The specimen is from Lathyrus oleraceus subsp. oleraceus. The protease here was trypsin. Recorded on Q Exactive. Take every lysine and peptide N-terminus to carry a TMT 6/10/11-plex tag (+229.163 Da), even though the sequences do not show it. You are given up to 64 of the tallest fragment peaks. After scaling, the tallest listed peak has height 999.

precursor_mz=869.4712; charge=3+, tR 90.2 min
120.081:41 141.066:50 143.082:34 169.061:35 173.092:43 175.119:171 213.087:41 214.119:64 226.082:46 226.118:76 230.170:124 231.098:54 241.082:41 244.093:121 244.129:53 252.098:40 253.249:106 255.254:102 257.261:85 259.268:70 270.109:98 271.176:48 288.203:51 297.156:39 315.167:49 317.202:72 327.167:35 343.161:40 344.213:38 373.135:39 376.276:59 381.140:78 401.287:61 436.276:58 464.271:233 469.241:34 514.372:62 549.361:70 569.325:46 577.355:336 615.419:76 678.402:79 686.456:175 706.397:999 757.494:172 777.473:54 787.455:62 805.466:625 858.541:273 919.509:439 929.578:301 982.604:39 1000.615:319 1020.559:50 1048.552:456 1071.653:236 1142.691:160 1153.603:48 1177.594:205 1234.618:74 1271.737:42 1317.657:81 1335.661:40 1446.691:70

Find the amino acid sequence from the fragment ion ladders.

At charge 3+, a precursor m/z of 869.4712 gives a neutral mass of 2605.392 Da.

The y-ion series, read from the C-terminus, with a start of 19.018 (water plus a proton):
y1 175.119: +156.101 = R
y2 288.203: +113.084 = L/I
y3 401.287: +113.084 = L/I
y4 514.372: +113.085 = L/I
y5 615.419: +101.047 = T
y6 686.456: +71.037 = A
y7 757.494: +71.038 = A
y8 858.541: +101.047 = T
y9 929.578: +71.037 = A
y10 1000.615: +71.037 = A
y11 1071.653: +71.038 = A
y12 1142.691: +71.038 = A
y13 1271.737: +129.046 = E
What remains between the final y ion and the whole peptide (MH+)? 1334.66 = an unresolved gap

Reading the b ions from the N-terminus, with a proton (1.007) as the start:
b1 317.202: +316.195 = S with the terminal +229.16
b2 464.271: +147.069 = F
b3 577.355: +113.084 = L/I
b4 706.397: +129.042 = E
b5 805.466: +99.069 = V
b6 919.509: +114.043 = N
b7 1048.552: +129.043 = E
b8 1177.594: +129.042 = E
b9 1234.618: +57.024 = G
b10 1335.661: +101.043 = T

The matching peptide is SFIEVNEEGTEAAAATAATILLR; 2605.380 Da is its calculated mass. Telling L from I takes more than these masses.

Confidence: very strong
Fragment annotation:
175.119,y1
288.203,y2
401.287,y3
514.372,y4
615.419,y5
686.456,y6
757.494,y7
858.541,y8
929.578,y9
1000.615,y10
1071.653,y11
1142.691,y12
1271.737,y13
317.202,b1
464.271,b2
577.355,b3
706.397,b4
805.466,b5
919.509,b6
1048.552,b7
1177.594,b8
1234.618,b9
1335.661,b10
271.176,y2-NH3
982.604,y10-H2O
787.455,b5-H2O
1317.657,b10-H2O
1446.691,b11-H2O
436.276,a2
549.361,a3
678.402,a4
777.473,a5
1020.559,a7
143.082,int(AA)
173.092,int(AT)
213.087,int(TE-H2O)
214.119,int(VN)
226.082,int(NE-H2O)
226.118,int(AAT-H2O)
231.098,int(TE)
244.093,int(NE)
244.129,int(AAT)
315.167,int(AAAT)
343.161,int(EVN)
373.135,int(NEE)
120.081,F immonium
230.170,tag ion